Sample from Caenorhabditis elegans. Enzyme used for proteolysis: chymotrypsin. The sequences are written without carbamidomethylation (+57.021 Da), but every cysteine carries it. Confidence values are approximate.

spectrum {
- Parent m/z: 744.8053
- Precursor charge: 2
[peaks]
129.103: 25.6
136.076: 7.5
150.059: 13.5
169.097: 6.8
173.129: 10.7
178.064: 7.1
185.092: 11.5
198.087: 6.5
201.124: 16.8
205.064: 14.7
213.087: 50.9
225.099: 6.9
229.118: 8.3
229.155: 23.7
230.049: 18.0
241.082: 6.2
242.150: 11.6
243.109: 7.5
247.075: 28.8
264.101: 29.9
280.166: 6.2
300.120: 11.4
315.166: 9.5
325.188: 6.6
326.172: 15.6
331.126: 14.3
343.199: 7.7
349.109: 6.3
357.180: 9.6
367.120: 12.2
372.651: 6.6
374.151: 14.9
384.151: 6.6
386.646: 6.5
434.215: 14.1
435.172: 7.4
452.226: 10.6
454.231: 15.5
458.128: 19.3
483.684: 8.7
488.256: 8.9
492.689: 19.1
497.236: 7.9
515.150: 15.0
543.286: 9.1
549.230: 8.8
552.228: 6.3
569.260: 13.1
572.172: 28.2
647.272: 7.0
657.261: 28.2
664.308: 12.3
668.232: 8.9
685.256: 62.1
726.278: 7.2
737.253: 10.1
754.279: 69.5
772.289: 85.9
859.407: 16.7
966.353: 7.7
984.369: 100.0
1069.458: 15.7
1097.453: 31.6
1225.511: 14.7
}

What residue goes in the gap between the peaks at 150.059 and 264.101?
The separation is 114.042, consistent with asparagine (N) at residue mass 114.043.

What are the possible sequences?
1) CCHGGLSPDLQNM - almost certain, 99%

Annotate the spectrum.
984.369 (b9), 772.289 (b7), 754.279 (b7-H2O), 685.256 (b6), 213.087 (internal-PD), 1097.453 (b10), 264.101 (y2), 247.075 (y2-NH3), 572.172 (b5), 657.261 (a6), 458.128 (b3), 492.689 (b9++), 201.124 (internal-LS), 1069.458 (a10), 326.172 (internal-PDL), 454.231 (internal-PDLQ), 515.150 (b4), 374.151 (y3-H2O), 1225.511 (b11), 150.059 (y1), 242.150 (internal-LQ), 185.092 (internal-SP), 300.120 (internal-SPD), 173.129 (internal-LS-CO), 357.180 (internal-DLQ), 315.166 (internal-GGLS), 549.230 (b10++), 483.684 (b9-H2O++), 229.118 (internal-DL), 966.353 (b9-H2O), 243.109 (internal-QN), 435.172 (b8++), 386.646 (b7++)

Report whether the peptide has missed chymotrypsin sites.
Number missed: 2, directly after L6 and L10.